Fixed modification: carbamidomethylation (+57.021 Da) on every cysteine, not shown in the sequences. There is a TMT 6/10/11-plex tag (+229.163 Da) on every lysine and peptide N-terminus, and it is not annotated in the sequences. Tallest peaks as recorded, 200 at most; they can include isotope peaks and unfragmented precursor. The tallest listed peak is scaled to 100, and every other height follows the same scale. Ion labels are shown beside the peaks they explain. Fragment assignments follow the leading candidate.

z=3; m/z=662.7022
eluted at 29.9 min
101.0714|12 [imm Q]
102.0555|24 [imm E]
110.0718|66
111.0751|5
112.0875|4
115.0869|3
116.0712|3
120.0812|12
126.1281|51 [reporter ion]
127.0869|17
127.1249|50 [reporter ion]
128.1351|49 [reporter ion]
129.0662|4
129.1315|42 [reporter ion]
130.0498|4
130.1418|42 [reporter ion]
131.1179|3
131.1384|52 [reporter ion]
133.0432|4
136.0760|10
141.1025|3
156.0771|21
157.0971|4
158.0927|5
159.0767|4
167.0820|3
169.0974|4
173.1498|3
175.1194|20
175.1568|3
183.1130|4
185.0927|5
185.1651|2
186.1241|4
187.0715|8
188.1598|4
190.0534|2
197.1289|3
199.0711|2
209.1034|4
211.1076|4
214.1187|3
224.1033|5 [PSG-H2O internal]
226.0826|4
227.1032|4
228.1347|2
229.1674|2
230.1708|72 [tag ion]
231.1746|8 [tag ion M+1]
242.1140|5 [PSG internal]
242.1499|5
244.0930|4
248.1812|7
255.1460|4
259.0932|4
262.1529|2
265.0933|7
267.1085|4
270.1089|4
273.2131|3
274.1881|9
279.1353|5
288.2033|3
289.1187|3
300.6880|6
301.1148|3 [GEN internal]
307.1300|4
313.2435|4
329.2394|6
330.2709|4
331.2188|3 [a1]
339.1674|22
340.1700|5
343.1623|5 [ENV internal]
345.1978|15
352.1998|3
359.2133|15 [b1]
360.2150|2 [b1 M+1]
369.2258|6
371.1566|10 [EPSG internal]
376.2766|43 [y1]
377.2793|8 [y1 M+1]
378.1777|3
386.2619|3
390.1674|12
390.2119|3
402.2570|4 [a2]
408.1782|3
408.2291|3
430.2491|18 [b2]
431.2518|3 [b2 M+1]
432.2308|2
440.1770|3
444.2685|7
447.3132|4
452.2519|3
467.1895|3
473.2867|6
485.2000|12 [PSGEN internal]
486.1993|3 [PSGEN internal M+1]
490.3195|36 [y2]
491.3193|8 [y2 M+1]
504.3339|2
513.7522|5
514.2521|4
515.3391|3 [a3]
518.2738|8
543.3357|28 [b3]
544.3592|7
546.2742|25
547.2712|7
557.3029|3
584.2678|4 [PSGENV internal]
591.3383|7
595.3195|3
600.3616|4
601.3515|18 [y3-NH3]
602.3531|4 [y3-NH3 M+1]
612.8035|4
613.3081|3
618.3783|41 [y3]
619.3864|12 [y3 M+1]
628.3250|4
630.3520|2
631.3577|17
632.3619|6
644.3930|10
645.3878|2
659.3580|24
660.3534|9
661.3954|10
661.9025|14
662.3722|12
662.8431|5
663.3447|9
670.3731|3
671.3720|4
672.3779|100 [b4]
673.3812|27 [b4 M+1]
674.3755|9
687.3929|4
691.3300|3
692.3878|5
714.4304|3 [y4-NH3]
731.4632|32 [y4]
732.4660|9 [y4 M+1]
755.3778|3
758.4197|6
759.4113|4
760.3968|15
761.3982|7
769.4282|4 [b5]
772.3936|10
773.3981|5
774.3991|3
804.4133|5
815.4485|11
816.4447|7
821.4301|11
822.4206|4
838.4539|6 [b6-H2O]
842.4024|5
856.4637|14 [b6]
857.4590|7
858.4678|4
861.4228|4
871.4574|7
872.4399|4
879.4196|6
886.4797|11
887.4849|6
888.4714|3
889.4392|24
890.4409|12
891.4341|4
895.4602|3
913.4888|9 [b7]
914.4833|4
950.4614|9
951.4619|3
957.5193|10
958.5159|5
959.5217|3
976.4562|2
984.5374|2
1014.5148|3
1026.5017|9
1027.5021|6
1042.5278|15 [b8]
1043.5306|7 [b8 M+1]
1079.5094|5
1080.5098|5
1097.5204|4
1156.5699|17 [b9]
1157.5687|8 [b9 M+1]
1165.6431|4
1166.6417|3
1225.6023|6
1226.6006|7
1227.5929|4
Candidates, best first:
* EALEPSGENVIQNK [very high, 99%]
Mods: only the fixed ones
Mass error: +0.6 ppm
Bonds covered: 13 of 13
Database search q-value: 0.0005
Protein match: Erlin-1 (ERLIN1, O75477)
Species: Homo sapiens

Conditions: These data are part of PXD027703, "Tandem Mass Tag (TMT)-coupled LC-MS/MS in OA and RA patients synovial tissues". Sample origin: Homo sapiens. The peptides come from proteins digested with trypsin. Recorded with HCD fragmentation (instrument: Q Exactive).